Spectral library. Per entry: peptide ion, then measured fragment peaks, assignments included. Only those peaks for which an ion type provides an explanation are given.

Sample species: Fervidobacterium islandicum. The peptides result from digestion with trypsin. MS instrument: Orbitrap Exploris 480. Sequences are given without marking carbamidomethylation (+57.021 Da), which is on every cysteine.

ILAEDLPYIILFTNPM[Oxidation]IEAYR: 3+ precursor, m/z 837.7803
(120.081,65) (imm F); (175.118,25) (y1)
(199.180,100) (a2); (227.175,77) (b2)
(261.124,40) (y4-NH3^2); (338.179,23) (y2)
(374.205,50) (internal-LPY); (448.219,83) (y7^2)
(487.288,26) (internal-LPYI); (542.271,29) (b5)
(600.369,27) (internal-PYIIL); (655.365,39) (b6)
(895.429,98) (y7); (915.479,79) (b8)
(1009.469,38) (y8); (1028.562,76) (b9)
(1046.529,43) (y9-CH4SO); (1110.523,62) (y9)
(1257.600,31) (y10)
Match confidence: secure